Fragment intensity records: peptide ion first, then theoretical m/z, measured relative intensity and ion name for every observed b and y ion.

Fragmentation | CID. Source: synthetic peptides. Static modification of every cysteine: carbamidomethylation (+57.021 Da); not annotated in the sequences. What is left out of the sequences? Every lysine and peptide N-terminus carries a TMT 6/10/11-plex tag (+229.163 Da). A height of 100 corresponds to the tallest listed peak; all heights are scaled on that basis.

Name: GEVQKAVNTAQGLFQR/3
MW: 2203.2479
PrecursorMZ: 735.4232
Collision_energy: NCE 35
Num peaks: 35
287.192 6 b1
303.178 2 y2
416.234 32 b2
450.246 8 y3
500.813 55 b5++
515.303 11 b3
536.332 95 b6++
563.330 6 y4
585.866 87 b7++
602.825 2 y11++
620.352 27 y5
642.887 61 b8++
643.361 36 b4
693.411 33 b9++
728.930 7 b10++
748.410 17 y6
781.454 18 y12++
792.959 53 b11++
819.447 28 y7
821.470 100 b12++
845.484 23 y13++
878.012 68 b13++
895.018 52 y14++
920.495 27 y8
951.546 32 b14++
959.539 13 y15++
1000.619 6 b5
1015.575 80 b15++
1034.538 62 y9
1071.656 4 b6
1133.606 25 y10
1170.725 5 b7
1204.643 21 y11
1284.768 2 b8
1456.852 1 b10

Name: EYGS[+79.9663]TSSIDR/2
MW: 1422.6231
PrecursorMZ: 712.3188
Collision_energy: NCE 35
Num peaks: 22
289.151 1 y5++
290.146 5 y2
339.674 2 y6++
359.213 28 b1
403.230 10 y3
423.174 3 y7++
451.684 2 y8++
490.262 27 y4
522.276 14 b2
533.216 4 y9++
577.294 20 y5
579.298 18 b3
678.342 100 y6
746.296 5 b4
845.340 5 y7
847.344 3 b5
902.362 5 y8
934.376 10 b6
1021.408 3 b7
1065.425 13 y9
1134.492 3 b8
1249.519 42 b9

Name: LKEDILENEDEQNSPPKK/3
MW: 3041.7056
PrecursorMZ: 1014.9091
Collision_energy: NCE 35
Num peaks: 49
376.276 19 y1
415.281 2 b3++
415.797 8 y3++
464.323 69 y4++
472.794 26 b4++
507.839 17 y5++
529.337 5 b5++
564.861 13 y6++
585.879 14 b6++
628.890 22 y7++
650.400 10 b7++
693.411 71 y8++
700.512 13 b2
707.421 11 b8++
733.534 9 y2
750.925 21 y9++
771.943 15 b9++
815.446 13 y10++
829.555 78 b3
830.586 31 y3
872.468 26 y11++
893.977 26 b11++
927.639 100 y4
936.989 12 y12++
944.582 57 b4
958.007 32 b12++
993.531 20 y13++
1050.073 48 y14++
1057.666 11 b5
1058.544 50 b14++
1107.071 11 b15++
1107.586 7 y15++
1128.714 12 y6
1170.750 12 b6
1172.108 9 y16++
1256.773 8 y7
1299.792 24 b7
1334.226 25 b17++
1350.737 13 y17++
1385.815 12 y8
1413.835 8 b8
1500.842 6 y9
1542.878 15 b9
1629.885 2 y10
1657.905 37 b10
1743.928 5 y11
1786.948 9 b11
1872.970 8 y12
1915.006 5 b12

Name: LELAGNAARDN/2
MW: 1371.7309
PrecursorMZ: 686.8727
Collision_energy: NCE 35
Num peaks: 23
248.088 1 y2
273.635 1 y5++
343.254 18 b1
359.167 3 y7++
404.189 2 y3
451.228 1 y9++
472.297 33 b2
475.226 2 y4
515.749 4 y10++
546.263 4 y5
563.333 16 b9++
585.381 25 b3
620.846 100 b10++
656.418 38 b4
660.306 4 y6
713.440 5 b5
717.327 11 y7
788.365 14 y8
827.482 10 b6
898.520 13 b7
901.449 21 y9
969.557 8 b8
1030.491 20 y10

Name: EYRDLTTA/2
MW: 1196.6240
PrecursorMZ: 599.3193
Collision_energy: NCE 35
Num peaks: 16
191.103 4 y2
292.150 1 y3
359.213 1 b1
397.206 82 b4++
405.234 2 y4
420.217 3 y7++
453.748 11 b5++
504.272 32 b6++
520.261 24 y5
522.276 3 b2
554.795 100 b7++
678.377 2 b3
793.404 10 b4
839.426 1 y7
906.488 8 b5
1007.536 8 b6

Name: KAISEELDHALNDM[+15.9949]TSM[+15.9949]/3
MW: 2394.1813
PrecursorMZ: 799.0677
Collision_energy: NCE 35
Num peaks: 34
253.085 6 y2
329.736 3 b2++
354.133 3 y3
386.278 3 b3++
429.794 3 b4++
494.316 9 b5++
501.168 6 y4
558.837 18 b6++
587.428 6 b1
615.379 12 b7++
616.195 9 y5
640.268 42 y11++
672.892 76 b8++
704.790 18 y12++
730.238 15 y6
741.422 61 b9++
769.311 27 y13++
771.549 100 b3
776.940 61 b10++
833.482 70 b11++
843.322 6 y7
858.581 3 b4
890.504 61 b12++
914.359 6 y8
948.017 88 b13++
987.624 3 b5
1021.535 45 b14++
1051.418 9 y9
1072.059 30 b15++
1115.575 21 b16++
1116.667 9 b6
1166.445 3 y10
1229.751 3 b7
1344.777 12 b8

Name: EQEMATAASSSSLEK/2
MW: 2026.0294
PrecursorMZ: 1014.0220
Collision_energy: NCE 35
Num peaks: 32
359.213 18 b1
376.276 64 y1
487.271 36 b2
505.318 33 y2
519.287 2 y8++
616.314 89 b3
618.402 16 y3
640.848 2 y11++
705.434 31 y4
706.369 11 y12++
747.354 82 b4
770.890 4 y13++
792.466 27 y5
818.392 76 b5
879.498 38 y6
919.439 64 b6
966.531 100 y7
990.476 67 b7
1037.568 78 y8
1061.513 71 b8
1108.605 60 y9
1148.546 20 b9
1209.652 64 y10
1235.578 7 b10
1280.690 53 y11
1322.610 4 b11
1409.642 4 b12
1411.730 36 y12
1522.726 11 b13
1540.773 9 y13
1651.768 33 b14
1668.831 9 y14

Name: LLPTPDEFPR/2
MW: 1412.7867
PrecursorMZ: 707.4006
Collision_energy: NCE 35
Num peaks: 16
272.172 9 y2
343.254 30 b1
419.240 100 y3
456.338 53 b2
536.277 2 y9++
548.283 46 y4
553.391 2 b3
654.439 12 b4
663.310 7 y5
760.362 5 y6
861.410 1 y7
866.518 80 b6
958.463 64 y8
995.561 81 b7
1071.547 20 y9
1239.682 1 b9

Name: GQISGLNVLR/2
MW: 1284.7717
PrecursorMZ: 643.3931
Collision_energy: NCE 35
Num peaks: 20
287.192 26 b1
288.203 10 y2
379.730 2 y7++
387.271 29 y3
415.250 77 b2
436.272 3 y8++
500.301 61 y9++
501.314 21 y4
528.334 59 b3
614.398 17 y5
615.366 65 b4
671.420 28 y6
672.388 77 b5
758.452 85 y7
785.472 50 b6
871.536 56 y8
899.515 100 b7
998.583 88 b8
999.595 73 y9
1111.667 82 b9

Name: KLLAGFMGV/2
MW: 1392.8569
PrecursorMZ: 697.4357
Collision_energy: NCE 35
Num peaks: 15
306.148 2 y3
442.820 17 b4++
471.331 38 b5++
544.865 100 b6++
581.275 1 y6
587.428 8 b1
610.385 93 b7++
638.896 60 b8++
700.512 3 b2
807.443 1 y8
813.596 9 b3
884.633 8 b4
941.655 6 b5
1088.723 9 b6
1219.764 1 b7

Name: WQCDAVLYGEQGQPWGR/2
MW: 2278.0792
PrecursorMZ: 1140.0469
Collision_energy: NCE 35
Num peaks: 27
416.250 9 b1
515.273 21 y4
544.308 11 b2
643.331 3 y5
700.353 8 y6
704.339 5 b3
819.366 100 b4
828.411 22 y7
890.403 23 b5
932.426 3 y16++
957.454 6 y8
989.471 40 b6
1014.475 32 y9
1102.555 34 b7
1177.538 22 y10
1265.619 7 b8
1290.623 37 y11
1322.640 6 b9
1389.691 12 y12
1451.683 24 b10
1460.728 79 y13
1575.755 4 y14
1579.741 6 b11
1636.763 5 b12
1735.786 8 y15
1764.821 24 b13
1863.844 8 y16

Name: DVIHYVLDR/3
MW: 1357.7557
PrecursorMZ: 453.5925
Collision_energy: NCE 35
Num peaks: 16
175.119 19 y1
290.146 4 y2
345.197 13 b1
347.708 100 b4++
401.714 33 y6++
403.230 27 y3
429.240 42 b5++
478.774 13 b6++
502.298 61 y4
507.790 11 y8++
535.316 12 b7++
557.350 88 b3
592.829 36 b8++
665.362 78 y5
694.409 14 b4
802.421 5 y6

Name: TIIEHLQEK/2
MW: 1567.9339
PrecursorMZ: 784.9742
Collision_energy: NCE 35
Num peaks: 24
331.218 20 b1
376.276 41 y1
412.247 2 b5++
442.264 4 y5++
444.302 46 b2
468.789 2 b6++
505.318 31 y2
506.785 7 y6++
532.819 3 b7++
557.386 45 b3
563.327 3 y7++
597.340 2 b8++
619.869 10 y8++
633.377 60 y3
686.429 88 b4
746.461 57 y4
823.488 52 b5
883.520 100 y5
936.572 44 b6
1012.562 52 y6
1064.630 25 b7
1125.646 47 y7
1193.673 38 b8
1238.731 23 y8

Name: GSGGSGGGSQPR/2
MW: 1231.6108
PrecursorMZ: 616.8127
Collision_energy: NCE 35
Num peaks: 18
175.119 17 y1
272.172 8 y2
287.192 8 b1
329.667 4 y7++
374.224 17 b2
488.267 17 b4
575.299 4 b5
601.305 67 y6
632.320 17 b6
658.327 4 y7
745.359 21 y8
746.363 12 b8
802.380 12 y9
833.395 25 b9
859.402 25 y10
946.434 17 y11
961.454 100 b10
1058.506 8 b11